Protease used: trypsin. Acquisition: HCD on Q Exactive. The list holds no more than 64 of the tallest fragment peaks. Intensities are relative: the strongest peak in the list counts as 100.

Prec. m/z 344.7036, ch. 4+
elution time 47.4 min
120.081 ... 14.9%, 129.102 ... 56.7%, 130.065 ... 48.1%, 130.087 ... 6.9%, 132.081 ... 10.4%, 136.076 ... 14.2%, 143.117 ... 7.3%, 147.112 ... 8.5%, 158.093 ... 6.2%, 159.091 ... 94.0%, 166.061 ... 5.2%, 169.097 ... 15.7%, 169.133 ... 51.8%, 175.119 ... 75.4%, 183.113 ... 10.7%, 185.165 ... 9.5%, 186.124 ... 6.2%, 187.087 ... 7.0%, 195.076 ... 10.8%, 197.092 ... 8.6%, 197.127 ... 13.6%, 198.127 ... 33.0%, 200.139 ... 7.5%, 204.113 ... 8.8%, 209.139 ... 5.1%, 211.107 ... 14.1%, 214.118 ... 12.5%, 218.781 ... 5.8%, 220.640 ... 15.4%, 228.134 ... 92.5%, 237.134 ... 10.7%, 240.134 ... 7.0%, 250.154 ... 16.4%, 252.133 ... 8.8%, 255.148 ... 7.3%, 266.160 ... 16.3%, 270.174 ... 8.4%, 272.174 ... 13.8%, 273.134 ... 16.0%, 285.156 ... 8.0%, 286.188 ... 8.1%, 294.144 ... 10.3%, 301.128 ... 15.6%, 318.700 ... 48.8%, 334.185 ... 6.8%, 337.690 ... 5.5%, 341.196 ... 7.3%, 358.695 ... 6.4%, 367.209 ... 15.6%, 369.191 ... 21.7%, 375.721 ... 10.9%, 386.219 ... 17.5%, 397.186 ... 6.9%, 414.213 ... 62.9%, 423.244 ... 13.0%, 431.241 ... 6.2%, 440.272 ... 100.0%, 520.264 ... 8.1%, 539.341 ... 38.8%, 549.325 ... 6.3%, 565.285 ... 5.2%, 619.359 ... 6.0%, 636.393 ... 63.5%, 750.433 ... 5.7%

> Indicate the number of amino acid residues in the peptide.
Length: 11 residues.

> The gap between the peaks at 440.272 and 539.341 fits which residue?
With a residue mass of 99.068, valine (V) matches the gap of 99.069.

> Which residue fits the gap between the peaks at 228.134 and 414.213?
The gap amounts to 186.079; the matching residue is tryptophan (W) at residue mass 186.079.

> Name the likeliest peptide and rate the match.
INWIVNPVHKR - almost certain, 99%

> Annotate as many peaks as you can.
175.119 y1, 440.272 y3, 220.640 y3++, 539.341 y4, 270.174 y4++, 636.393 y5, 318.700 y5++, 750.433 y6, 375.721 y6++, 228.134 b2, 414.213 b3, 158.093 y1-NH3, 286.188 y2-NH3, 423.244 y3-NH3, 367.209 y6-NH3++, 211.107 b2-NH3, 397.186 b3-NH3, 200.139 a2, 386.219 a3, 169.133 internal PV-CO, 186.124 internal VN-CO, 197.127 internal PV, 209.139 internal VH-CO, 214.118 internal VN, 237.134 internal VH, 266.160 internal HK, 273.134 internal NW-CO, 301.128 internal NW, 334.185 internal PVH, 159.091 Imm-W

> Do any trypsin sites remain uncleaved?
Yes; the enzyme missed 1, after K10.

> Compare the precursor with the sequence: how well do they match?
Against the calculated m/z of 344.7044, the error is -2.3 ppm.

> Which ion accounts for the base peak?
You are looking at y3 at m/z 440.272, which corresponds to the last 3 residues (HKR), charge 1+.